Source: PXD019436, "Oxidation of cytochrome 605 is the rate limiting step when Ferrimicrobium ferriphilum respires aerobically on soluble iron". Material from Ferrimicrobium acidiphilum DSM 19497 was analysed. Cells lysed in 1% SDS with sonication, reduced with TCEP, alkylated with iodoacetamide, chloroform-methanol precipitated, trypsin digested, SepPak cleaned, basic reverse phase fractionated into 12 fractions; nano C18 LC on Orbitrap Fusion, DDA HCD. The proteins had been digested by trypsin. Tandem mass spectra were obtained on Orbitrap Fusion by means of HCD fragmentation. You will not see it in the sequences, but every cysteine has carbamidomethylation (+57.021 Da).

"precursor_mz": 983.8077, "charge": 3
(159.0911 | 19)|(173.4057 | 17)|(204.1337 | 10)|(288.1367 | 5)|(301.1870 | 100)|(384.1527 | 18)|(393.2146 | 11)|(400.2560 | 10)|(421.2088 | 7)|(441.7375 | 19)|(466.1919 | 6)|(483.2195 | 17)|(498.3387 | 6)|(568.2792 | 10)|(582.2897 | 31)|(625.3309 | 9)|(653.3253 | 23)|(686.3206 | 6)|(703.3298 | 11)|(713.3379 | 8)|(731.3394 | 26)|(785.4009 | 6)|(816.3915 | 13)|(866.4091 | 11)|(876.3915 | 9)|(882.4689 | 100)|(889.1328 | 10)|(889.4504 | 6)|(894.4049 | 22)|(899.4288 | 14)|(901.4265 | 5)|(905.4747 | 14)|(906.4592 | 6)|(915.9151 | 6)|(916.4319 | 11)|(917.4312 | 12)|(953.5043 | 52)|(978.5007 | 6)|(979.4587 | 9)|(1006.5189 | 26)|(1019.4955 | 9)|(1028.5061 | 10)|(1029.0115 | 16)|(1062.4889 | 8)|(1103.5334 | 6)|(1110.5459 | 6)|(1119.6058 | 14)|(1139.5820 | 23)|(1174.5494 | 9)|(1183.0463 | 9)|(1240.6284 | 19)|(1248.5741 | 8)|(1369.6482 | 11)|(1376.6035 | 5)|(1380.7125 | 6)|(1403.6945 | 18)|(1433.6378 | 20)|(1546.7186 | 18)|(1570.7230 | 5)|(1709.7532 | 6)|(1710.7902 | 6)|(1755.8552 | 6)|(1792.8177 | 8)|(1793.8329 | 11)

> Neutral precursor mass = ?
2948.401 Da, the result of (m/z minus 1.00728) times 3.

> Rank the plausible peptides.
YSGIFYYPAGEQGIYTWAPNGDVVPGK
Confidence: 0.99

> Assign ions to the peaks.
301.1870 [y3] | 882.4689 [y9] | 953.5043 [y10] | 582.2897 [internal PNGDVV] | 731.3394 [b6] | 1139.5820 [y11] | 894.4049 [b7] | 1433.6378 [b13] | 159.0911 [W immonium] | 441.7375 [y9(2+)] | 1240.6284 [y12] | 1403.6945 [y13] | 384.1527 [internal PNGD] | 1546.7186 [b14] | 483.2195 [internal PAGEQ] | 1029.0115 [y20(2+) 13C] | 866.4091 [a7] | 393.2146 [y8(2+)] | 1793.8329 [b16-H2O 13C] | 400.2560 [y4] | 1028.5061 [y20(2+)] | 204.1337 [y2] | 568.2792 [b5] | 1019.4955 [y20-H2O(2+)] | 1183.0463 [y22-NH3(2+)] | 876.3915 [b7-H2O] | 1062.4889 [b9] | 1792.8177 [b16-H2O] | 713.3379 [b6-H2O] | 1248.5741 [b11] | 421.2088 [b4] | 1376.6035 [b12] | 288.1367 [internal TW]